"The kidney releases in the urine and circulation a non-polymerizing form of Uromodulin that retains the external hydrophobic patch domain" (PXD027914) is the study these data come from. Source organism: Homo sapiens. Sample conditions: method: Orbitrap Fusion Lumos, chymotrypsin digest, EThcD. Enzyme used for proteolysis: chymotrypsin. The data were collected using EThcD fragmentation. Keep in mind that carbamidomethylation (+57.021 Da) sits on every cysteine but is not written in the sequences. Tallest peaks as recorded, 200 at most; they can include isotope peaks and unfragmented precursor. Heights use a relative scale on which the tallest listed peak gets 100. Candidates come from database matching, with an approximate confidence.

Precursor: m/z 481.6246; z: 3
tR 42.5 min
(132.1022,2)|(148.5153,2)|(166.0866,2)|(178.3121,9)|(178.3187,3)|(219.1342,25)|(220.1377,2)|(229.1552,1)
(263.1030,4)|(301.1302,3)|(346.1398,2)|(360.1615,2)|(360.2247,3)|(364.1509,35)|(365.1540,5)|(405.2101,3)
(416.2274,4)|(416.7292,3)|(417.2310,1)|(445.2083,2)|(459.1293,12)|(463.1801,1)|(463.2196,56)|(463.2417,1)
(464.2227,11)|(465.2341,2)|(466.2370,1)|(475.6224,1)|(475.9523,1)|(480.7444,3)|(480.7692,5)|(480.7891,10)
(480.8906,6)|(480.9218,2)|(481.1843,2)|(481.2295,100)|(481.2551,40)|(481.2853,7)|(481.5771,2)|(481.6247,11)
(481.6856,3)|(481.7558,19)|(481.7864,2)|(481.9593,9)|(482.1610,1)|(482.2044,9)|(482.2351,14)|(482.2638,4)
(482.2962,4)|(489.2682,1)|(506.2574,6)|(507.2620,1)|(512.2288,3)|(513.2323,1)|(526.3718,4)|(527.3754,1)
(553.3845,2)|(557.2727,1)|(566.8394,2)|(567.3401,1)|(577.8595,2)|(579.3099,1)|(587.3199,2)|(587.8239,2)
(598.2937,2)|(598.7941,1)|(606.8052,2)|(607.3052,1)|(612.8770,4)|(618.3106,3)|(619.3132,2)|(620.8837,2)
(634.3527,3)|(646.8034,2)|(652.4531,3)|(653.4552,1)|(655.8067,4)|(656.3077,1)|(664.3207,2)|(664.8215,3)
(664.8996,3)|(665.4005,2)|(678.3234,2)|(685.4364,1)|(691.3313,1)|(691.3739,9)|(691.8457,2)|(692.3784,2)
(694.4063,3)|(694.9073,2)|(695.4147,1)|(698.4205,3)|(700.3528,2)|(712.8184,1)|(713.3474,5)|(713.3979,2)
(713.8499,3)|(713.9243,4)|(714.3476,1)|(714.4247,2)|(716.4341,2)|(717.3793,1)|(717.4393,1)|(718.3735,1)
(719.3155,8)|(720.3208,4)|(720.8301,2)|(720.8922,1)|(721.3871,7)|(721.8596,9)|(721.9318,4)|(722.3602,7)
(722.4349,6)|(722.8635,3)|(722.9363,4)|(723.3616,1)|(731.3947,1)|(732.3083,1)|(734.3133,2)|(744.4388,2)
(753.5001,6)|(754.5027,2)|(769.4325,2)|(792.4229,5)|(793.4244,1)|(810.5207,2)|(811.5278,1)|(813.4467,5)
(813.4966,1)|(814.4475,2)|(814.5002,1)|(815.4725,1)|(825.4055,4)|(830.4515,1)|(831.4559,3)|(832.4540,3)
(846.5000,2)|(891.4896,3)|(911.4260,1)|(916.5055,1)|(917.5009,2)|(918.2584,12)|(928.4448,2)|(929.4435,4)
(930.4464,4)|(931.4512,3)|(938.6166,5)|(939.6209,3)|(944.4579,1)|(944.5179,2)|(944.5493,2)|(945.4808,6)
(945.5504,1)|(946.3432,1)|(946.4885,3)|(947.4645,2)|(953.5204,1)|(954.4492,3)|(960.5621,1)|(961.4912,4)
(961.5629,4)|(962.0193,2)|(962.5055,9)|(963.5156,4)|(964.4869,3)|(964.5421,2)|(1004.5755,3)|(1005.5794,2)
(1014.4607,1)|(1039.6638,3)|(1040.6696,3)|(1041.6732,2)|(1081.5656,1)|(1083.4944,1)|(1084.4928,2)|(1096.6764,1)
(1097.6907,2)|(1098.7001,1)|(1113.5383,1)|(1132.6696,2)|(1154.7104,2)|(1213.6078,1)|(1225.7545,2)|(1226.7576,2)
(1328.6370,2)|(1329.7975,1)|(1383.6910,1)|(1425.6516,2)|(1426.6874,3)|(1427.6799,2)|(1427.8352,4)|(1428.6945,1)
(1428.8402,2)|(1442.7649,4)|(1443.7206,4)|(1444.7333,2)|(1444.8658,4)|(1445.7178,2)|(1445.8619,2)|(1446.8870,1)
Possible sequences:
1) TTAGGTKGTVIKVPL	99%
Calculated monoisotopic mass: 1441.8504 Da; Matched intensity: 15%; Bonds covered: 12 of 14; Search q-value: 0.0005; From protein: Unconventional myosin-VI (MYO6, Q9UM54); Protein positions: 397-411; Organism: Homo sapiens; Measured neutral mass: 1441.852 Da; Order not fixed by the main ion series: A3-G4
Annotation:
y1: 132.10
y2: 229.16
c5: 405.21
precursor-H2O^3+: 475.62
precursor-NH3^3+: 475.95
precursor^3+: 481.62
c6: 506.26
c6 M+1: 507.26
z5: 553.38
c12^2+: 566.84
c12^2+ M+1: 567.34
z13^2+: 612.88
y13^2+: 620.88
c7: 634.35
z6: 652.45
z6 M+1: 653.46
c14^2+: 664.90
c14^2+ M+1: 665.40
c8: 691.37
c8 M+1: 692.38
precursor^2+: 721.93
precursor^2+ M+1: 722.43
precursor^2+ M+2: 722.94
z7: 753.50
z7 M+1: 754.50
c9: 792.42
c9 M+1: 793.42
z8: 810.52
z8+H: 811.53
c10: 891.49
z9: 938.62
z9+H: 939.62
c11: 1004.58
c11 M+1: 1005.58
z10: 1039.66
z10+H: 1040.67
z10+H M+1: 1041.67
z11: 1096.68
z11+H: 1097.69
z11+H M+1: 1098.70
c12: 1132.67
z12+H: 1154.71
z13+H: 1225.75
z13+H M+1: 1226.76